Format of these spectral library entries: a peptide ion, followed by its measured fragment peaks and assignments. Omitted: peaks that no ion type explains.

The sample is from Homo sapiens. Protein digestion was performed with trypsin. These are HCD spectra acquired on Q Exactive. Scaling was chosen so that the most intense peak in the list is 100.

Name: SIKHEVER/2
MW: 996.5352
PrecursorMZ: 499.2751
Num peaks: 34
101.108 1 Imm-K
110.071 8 Imm-H
112.087 1 Imm-R-NH3
158.092 1 y1-NH3
173.128 48 a2
175.119 18 y1
201.123 5 b2
242.186 2 internal-IK
266.160 2 internal-KH
267.108 4 internal-HE
287.134 1 y2-NH3
304.161 2 y2
335.169 40 y5²⁺
348.166 1 internal-HEV-H2O
366.176 1 internal-HEV
390.211 2 y6-H2O²⁺
390.703 6 y6-NH3²⁺
399.216 33 y6²⁺
403.229 12 y3
438.281 1 a4
448.266 8 b4-H2O
455.758 5 y7²⁺
466.276 1 b4
490.272 4 p-H2O²⁺
495.219 2 internal-HEVE
514.261 3 y4-H2O
532.271 35 y4
595.319 2 b5
652.303 4 y5-NH3
669.329 100 y5
694.386 1 b6
780.398 3 y6-NH3
797.424 43 y6
823.432 2 b7
Posterior probability: 0.99

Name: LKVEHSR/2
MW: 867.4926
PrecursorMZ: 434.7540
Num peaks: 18
101.107 2 Imm-K
102.055 6 Imm-E
110.072 7 Imm-H
175.119 11 y1
225.160 1 b2-NH3
228.169 5 internal-KV
242.186 10 b2
262.151 4 y2
314.164 4 y5²⁺
341.255 5 b3
369.697 5 y6-NH3²⁺
378.211 27 y6²⁺
382.184 2 y3-NH3
399.209 17 y3
528.252 32 y4
610.295 3 y5-NH3
627.319 100 y5
755.413 9 y6
Posterior probability: 0.99

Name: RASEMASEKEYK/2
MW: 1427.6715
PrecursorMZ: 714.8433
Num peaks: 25
129.102 100 y1-H2O
130.086 19 y1-NH3
147.113 21 y1
292.166 5 y2-H2O
310.176 77 y2
421.207 25 y3-H2O
439.221 7 y3
551.252 34 b10-H2O²⁺
560.258 65 b10²⁺
567.313 10 y4
575.258 7 b5
627.792 22 y11-H2O²⁺
633.273 5 b11-NH3²⁺
641.787 43 b11²⁺
646.296 33 b6
705.838 39 p-H2O²⁺
706.334 42 p-NH3²⁺
733.328 26 b7
834.374 11 a8
862.370 64 b8
973.431 6 b9-NH3
990.464 63 b9
1091.519 9 a10
1119.507 67 b10
1282.563 11 b11
Posterior probability: 0.99

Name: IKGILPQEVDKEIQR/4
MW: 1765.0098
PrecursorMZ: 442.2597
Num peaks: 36
101.071 23 Imm-Q
102.055 13 Imm-E
143.118 22 internal-GI-CO
171.113 14 internal-GI
175.119 41 y1
198.124 15 internal-PQ-CO
226.118 68 internal-PQ
242.186 15 b2
244.129 12 internal-DK
258.108 10 internal-QE
284.197 13 internal-GIL
286.150 10 y2-NH3
299.208 24 b3
303.177 34 y2
337.202 27 y5²⁺
355.161 30 internal-PQE
384.296 44 a4
394.716 32 y6²⁺
412.291 72 b4
414.554 53 y10³⁺
416.261 64 y3
444.251 37 y7²⁺
497.380 17 a5
499.766 61 y8-H2O²⁺
508.772 45 y8²⁺
525.375 51 b5
545.303 87 y4
563.795 42 y9-H2O²⁺
564.288 100 y9-NH3²⁺
569.256 12 internal-PQEVD
572.800 27 y9²⁺
621.326 79 y10²⁺
673.397 55 y5
788.423 69 y6
887.492 31 y7
1016.534 36 y8
Posterior probability: 0.99